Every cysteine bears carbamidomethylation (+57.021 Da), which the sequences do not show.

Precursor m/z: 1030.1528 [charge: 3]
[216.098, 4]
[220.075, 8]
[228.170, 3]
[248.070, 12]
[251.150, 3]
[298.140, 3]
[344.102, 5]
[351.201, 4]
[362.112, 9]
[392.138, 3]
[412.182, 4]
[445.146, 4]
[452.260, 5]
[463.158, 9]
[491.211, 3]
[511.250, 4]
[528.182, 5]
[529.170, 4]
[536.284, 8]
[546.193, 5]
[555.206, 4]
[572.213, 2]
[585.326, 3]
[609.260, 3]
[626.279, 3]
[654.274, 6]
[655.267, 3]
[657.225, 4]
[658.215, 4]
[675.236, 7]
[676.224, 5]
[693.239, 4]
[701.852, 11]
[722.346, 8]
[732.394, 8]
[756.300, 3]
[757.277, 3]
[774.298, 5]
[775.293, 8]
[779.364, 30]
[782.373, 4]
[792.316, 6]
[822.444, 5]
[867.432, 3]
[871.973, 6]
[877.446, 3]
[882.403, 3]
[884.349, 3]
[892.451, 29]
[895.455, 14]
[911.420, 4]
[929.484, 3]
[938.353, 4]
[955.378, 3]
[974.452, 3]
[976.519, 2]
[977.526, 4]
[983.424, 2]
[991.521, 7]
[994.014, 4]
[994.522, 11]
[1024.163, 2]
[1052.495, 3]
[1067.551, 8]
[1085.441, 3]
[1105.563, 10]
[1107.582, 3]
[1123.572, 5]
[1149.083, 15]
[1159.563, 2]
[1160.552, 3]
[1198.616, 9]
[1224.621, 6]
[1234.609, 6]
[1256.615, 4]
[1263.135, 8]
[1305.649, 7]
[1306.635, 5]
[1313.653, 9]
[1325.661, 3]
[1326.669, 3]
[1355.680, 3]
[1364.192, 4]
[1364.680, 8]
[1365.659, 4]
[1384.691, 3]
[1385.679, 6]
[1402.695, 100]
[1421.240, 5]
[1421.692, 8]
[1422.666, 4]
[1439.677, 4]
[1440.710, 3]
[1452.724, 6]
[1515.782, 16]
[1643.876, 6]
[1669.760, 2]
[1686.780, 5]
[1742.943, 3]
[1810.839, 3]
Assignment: CSNTTEVYFEDVKIPAENVLGGEGQGFK [secure]
Elemental formula: C135H206N34O47S | Intensity explained: 70% | Bonds covered: 22 of 27 | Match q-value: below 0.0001
Peak labels: 216.098 is int. NT, 220.075 is a2, 228.170 is int. VK, 248.070 is b2, 298.140 is int. PAE, 344.102 is b3-H2O, 351.201 is y3, 362.112 is b3, 412.182 is int. PAEN, 445.146 is b4-H2O, 463.158 is b4, 491.211 is int. FEDV, 511.250 is int. PAENV, 536.284 is y5, 546.193 is b5-H2O, 555.206 is int. YFED, 675.236 is b6-H2O, 676.224 is b6-NH3, 693.239 is b6, 701.852 is y14++, 722.346 is y7, 774.298 is b7-H2O, 775.293 is b7-NH3, 779.364 is y8, 792.316 is b7, 822.444 is y16++, 871.973 is y17++, 892.451 is y9, 929.484 is y18++, 938.353 is b8-NH3, 955.378 is b8, 991.521 is y10, 994.014 is y19++, 1024.163 is p-H2O+++, 1067.551 is y20++, 1085.441 is b9-NH3, 1105.563 is y11, 1149.083 is y21++, 1198.616 is y22++, 1234.609 is y12, 1263.135 is y23++, 1305.649 is y13, 1313.653 is y24++, 1355.680 is y25-NH3++, 1364.192 is y25++, 1384.691 is y14-H2O, 1385.679 is y14-NH3, 1402.695 is y14, 1515.782 is y15, 1643.876 is y16, 1669.760 is b14-NH3, 1686.780 is b14, 1742.943 is y17

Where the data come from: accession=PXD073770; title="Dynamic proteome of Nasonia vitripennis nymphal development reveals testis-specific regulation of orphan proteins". The sample analysed here came from Nasonia vitripennis. Enzymatic digestion was performed using trypsin. Spectra from Q Exactive HF.